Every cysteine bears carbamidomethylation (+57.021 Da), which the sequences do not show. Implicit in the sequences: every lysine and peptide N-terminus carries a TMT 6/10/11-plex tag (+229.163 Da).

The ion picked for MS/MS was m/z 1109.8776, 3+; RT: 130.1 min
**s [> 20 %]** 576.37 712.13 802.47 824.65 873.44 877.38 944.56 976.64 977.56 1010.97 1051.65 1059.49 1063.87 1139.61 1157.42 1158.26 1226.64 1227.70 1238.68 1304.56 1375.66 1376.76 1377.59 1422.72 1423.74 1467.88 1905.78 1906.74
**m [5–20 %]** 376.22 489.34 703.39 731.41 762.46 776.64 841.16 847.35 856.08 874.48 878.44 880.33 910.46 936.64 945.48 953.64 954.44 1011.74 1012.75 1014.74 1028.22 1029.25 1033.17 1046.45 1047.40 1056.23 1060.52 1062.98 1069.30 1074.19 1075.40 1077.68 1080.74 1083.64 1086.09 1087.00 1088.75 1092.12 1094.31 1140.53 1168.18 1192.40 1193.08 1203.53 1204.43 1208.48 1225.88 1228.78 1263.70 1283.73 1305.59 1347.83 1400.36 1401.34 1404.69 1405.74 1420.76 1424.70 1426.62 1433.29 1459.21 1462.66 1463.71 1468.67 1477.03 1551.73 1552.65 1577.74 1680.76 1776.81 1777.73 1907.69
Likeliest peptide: STGQQAAADGSTASNAEEPVSYVDGESLK
Conf.: very high
PTMs: only the fixed ones
Molecular formula: C133[13C]8H225N35[15N]2O55
Theoretical neutral mass: 3326.6156 Da
Precursor error: -1.4 ppm
Protein match: MORC family CW-type zinc finger protein 3 (Morc3, F7BJB9)
Residues: 866-894
Protein's organism: Mus musculus
Labelled peaks: {"y1": 376.22, "y2": 489.34, "y3": 576.37, "y5": 762.46, "y6": 877.38, "y7": 976.64, "y8": 1139.61, "y9": 1226.64, "y11": 1422.72, "y11^2+": 712.13, "y12": 1551.73, "y13": 1680.76, "y13^2+": 841.16, "y17^2+": 1012.75, "y18^2+": 1062.98, "y21^2+": 1192.40, "y23^2+": 1263.70, "b5": 731.41, "b6": 802.47, "b7": 873.44, "b9": 1059.49, "b11": 1203.53, "b12": 1304.56, "b13": 1375.66, "b14": 1462.66, "b16^2+": 824.65, "b17": 1776.81, "b18": 1905.78, "b18^2+": 953.64, "b20^2+": 1051.65, "b24^2+": 1283.73, "b26^2+": 1376.76, "y11-H2O": 1404.69, "y11-NH3": 1405.74, "b21-H2O^2+": 1086.09, "b28-H2O^2+": 1467.88, "a5": 703.39, "b8 or b18-H2O^2+": 944.56, "b7 isotope": 874.48, "y6 isotope": 878.44, "y7 isotope": 977.56, "b9 isotope": 1060.52, "y8 isotope": 1140.53, "b11 isotope": 1204.43, "y9 isotope": 1227.70, "b12 isotope": 1305.59, "y11 isotope": 1423.74, "b14 isotope": 1463.71, "y12 isotope": 1552.65, "b17 isotope": 1777.73, "b18 isotope": 1906.74}

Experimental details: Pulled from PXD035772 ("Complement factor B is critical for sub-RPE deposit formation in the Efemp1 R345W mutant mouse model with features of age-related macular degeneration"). The sample was sourced from Mus musculus. enzyme=trypsin. Setup: Orbitrap Fusion Lumos, CID. Fragment tolerance: 0.5 m/z.